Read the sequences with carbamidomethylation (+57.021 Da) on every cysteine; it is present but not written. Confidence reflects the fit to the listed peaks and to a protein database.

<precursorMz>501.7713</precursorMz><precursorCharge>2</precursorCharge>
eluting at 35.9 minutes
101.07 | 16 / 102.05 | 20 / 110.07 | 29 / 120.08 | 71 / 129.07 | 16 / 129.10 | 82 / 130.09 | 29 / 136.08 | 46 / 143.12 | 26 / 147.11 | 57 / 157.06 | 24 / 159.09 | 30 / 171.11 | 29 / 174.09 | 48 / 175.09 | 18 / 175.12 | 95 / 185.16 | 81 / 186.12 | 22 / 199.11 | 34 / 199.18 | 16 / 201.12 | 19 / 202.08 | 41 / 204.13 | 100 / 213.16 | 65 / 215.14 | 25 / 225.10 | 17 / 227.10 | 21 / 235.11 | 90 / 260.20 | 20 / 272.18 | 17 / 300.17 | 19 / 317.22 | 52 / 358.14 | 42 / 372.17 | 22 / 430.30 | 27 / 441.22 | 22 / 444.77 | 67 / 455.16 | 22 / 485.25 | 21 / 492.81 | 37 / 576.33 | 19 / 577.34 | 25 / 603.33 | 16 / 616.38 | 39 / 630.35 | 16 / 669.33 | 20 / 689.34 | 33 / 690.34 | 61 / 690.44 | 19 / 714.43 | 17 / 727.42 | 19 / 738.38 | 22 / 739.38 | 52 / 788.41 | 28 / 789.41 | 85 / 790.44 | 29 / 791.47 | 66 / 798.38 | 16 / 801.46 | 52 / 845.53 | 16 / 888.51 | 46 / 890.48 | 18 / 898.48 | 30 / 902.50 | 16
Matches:
1. NSGQWLIGK - 99%
Molecular formula: C45H71N13O13
Explained intensity: 31%
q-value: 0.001
Measured neutral mass: 1001.528 Da
Ions assigned: y2 (204.13); y1-H2O (129.10); y1 (147.11); y3 (317.22); y7 (801.46); a2 (174.09); y8 (888.51); b2 (202.08); y5 (616.38); imm W (159.09); y1-NH3 (130.09); y4 (430.30); y2-H2O (186.12); internal GQW (372.17); internal GQWL (485.25); y6-NH3 (727.42); imm Q (101.07)

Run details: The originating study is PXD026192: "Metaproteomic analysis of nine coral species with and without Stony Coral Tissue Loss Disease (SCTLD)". Digestion of the proteins employed trypsin. The instrument used was Orbitrap Fusion Lumos.